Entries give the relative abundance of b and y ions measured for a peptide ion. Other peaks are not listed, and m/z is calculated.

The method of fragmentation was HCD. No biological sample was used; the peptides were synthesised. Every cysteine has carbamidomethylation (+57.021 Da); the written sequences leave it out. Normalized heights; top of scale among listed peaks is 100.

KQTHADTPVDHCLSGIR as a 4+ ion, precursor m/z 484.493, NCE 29
175.119 36 y1
248.137 22 b4^2
283.656 10 b5^2
288.203 2 y2
341.169 33 b6^2
345.224 11 y3
353.189 10 y6^2
365.181 3 b10^3
391.693 17 b7^2
410.867 12 b11^3
418.880 4 y11^3
421.719 27 y7^2
432.257 49 y4
464.210 22 b12^3
479.232 20 y8^2
495.267 19 b4
526.588 6 y14^3
528.766 14 y9^2
545.341 51 y5
547.267 16 b10^2
560.270 9 y15^3
577.293 100 y10^2
602.957 17 y16^3
615.797 9 b11^2
627.817 39 y11^2
681.331 4 b6
685.330 25 y12^2
705.371 42 y6
720.849 12 y13^2
789.378 4 y14^2
842.430 8 y7
957.457 9 y8
1093.527 4 b10

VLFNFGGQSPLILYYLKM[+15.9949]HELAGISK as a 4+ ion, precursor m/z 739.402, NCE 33
147.113 18 y1
213.160 100 b2
234.145 40 y2
347.229 7 y3
360.228 11 b3
404.250 31 y4
427.740 2 y8^2
469.255 3 y12^3
474.271 14 b4
475.287 29 y5
501.258 6 y9^2
561.304 4 y14^3
565.305 10 y10^2
588.372 24 y6
621.340 15 b5
621.847 14 y11^2
669.045 10 y17^3
678.361 3 b6
698.055 8 y18^3
703.379 20 y12^2
717.414 15 y7
784.911 47 y13^2
841.453 50 y14^2
854.473 25 y8
863.441 7 b8
897.995 27 y15^2
950.473 7 b9
954.537 12 y16^2
1001.508 18 y9
1003.063 58 y17^2
1046.579 28 y18^2
1129.603 13 y10
1139.119 8 y20^2
1160.610 8 b11
1167.630 18 y21^2
1241.164 3 y22^2
1242.688 9 y11
1273.694 3 b12
1405.751 11 y12
1568.814 9 y13
1681.898 4 y14

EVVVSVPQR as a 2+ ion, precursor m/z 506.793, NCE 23
175.119 2 y1
229.118 38 b2
250.153 1 y4^2
293.669 1 y5^2
303.178 1 y2
328.187 31 b3
343.203 8 y6^2
392.737 13 y7^2
400.230 64 y3
427.255 10 b4
442.272 1 y8^2
499.299 18 y4
514.287 4 b5
586.331 100 y5
613.356 1 b6
685.399 55 y6
784.468 39 y7
838.467 1 b8
883.536 1 y8

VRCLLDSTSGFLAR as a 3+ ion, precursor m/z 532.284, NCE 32
175.119 17 y1
208.607 1 b3^2
246.156 13 y2
253.658 4 y4^2
256.177 5 b2
265.149 4 b4^2
321.691 3 b5^2
325.685 2 y6^2
359.240 30 y3
376.208 1 y7^2
379.205 10 b6^2
416.207 11 b3
422.721 3 b7^2
473.245 1 b8^2
506.309 29 y4
529.292 52 b4
563.330 90 y5
642.376 31 b5
650.362 100 y6
748.388 1 y13^2
751.410 19 y7
757.403 54 b6
838.442 14 y8
844.435 17 b7
945.482 6 b8
953.469 15 y9
1032.514 1 b9
1089.536 3 b10
1236.604 1 b11

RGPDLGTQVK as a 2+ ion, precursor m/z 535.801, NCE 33
147.113 67 y1
214.130 2 b2
246.181 44 y2
270.150 1 b5^2
298.661 5 b6^2
311.183 1 b3
349.185 16 b7^2
374.240 4 y3
413.214 7 b8^2
426.210 66 b4
462.749 6 b9^2
475.287 4 y4
532.309 7 y5
539.294 17 b5
596.315 28 b6
645.393 33 y6
697.363 32 b7
825.421 100 b8
857.473 2 y8
914.494 7 y9
924.490 48 b9

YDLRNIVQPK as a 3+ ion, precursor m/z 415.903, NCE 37
147.113 30 y1
244.166 100 y2
274.645 1 b4^2
279.098 4 b2
331.666 1 b5^2
372.224 2 y3
427.764 2 y7^2
471.293 7 y4
484.306 12 y8^2
541.819 7 y9^2
548.283 6 b4
550.298 2 b9^2
662.326 9 b5
698.420 2 y6
775.410 3 b6

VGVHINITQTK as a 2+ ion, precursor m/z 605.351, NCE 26
147.113 11 y1
157.097 1 b2
248.160 18 y2
256.166 2 b3
376.219 6 y3
393.224 25 b4
477.267 13 y4
477.772 100 y8^2
506.309 21 b5
527.306 18 y9^2
532.298 3 b10^2
555.817 26 y10^2
590.351 6 y5
620.352 8 b6
704.394 42 y6
733.436 10 b7
817.478 39 y7
834.483 6 b8
954.537 16 y8
962.542 11 b9
1063.589 6 b10

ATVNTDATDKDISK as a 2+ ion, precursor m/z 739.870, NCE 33
147.113 30 y1
173.092 64 b2
234.145 81 y2
272.160 8 b3
347.229 35 y3
386.203 13 b4
439.235 7 y8^2
462.256 28 y4
487.251 11 b5
496.748 8 y9^2
547.272 26 y10^2
590.351 56 y5
602.278 6 b6
604.294 66 y11^2
653.828 59 y12^2
673.315 3 b7
704.352 22 y13^2
705.378 25 y6
806.425 45 y7
877.463 73 y8
992.490 92 y9
1093.537 88 y10
1132.512 34 b11
1207.580 100 y11
1245.596 13 b12
1306.649 27 y12
1332.628 6 b13

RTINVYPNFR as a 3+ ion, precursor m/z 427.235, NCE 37
175.119 14 y1
186.124 1 b3^2
243.145 1 b4^2
258.156 4 b2
267.145 4 y4^2
322.187 5 y2
371.240 11 b3
436.230 10 y3
485.283 68 b4
533.283 100 y4
584.352 33 b5
696.346 7 y5
747.415 1 b6
795.415 1 y6

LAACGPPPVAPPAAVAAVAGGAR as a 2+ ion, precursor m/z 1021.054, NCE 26
431.236 9 y5
530.305 5 y6
554.317 4 y13^2
570.270 4 b6
736.423 11 y17^2
784.949 72 y18^2
813.460 13 y19^2
863.444 14 b9
893.475 9 y20^2
928.994 4 y21^2
934.482 36 b10
1010.574 5 y12
1107.627 100 y13
1178.664 25 y14
1374.785 14 y16
1471.838 24 y17
1568.891 6 y18
1625.912 6 y19

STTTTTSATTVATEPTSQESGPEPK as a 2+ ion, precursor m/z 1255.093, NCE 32
189.087 3 b2
244.166 13 y2
391.182 3 b4
470.261 6 y4
527.282 12 y5
614.314 26 y6
729.341 3 y14^2
743.357 13 y7
751.347 3 b8
871.416 5 y8
958.448 8 y9
1052.511 3 b11
1156.548 100 y11
1285.591 20 y12
1386.638 41 y13
1457.675 74 y14
1556.744 22 y15
1657.792 24 y16
1758.839 22 y17
1916.908 8 y19

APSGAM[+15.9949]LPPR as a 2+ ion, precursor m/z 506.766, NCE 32
169.097 22 b2
175.119 7 y1
256.129 6 b3
272.172 7 y2
313.151 8 b4
315.176 2 y5^2
369.224 50 y3
379.205 1 y7^2
384.188 3 b5
422.721 4 y8^2
471.247 100 y9^2
482.309 16 y4
531.223 3 b6
629.344 16 y5
644.307 5 b7
700.381 6 y6
757.403 31 y7
844.435 68 y8
941.487 4 y9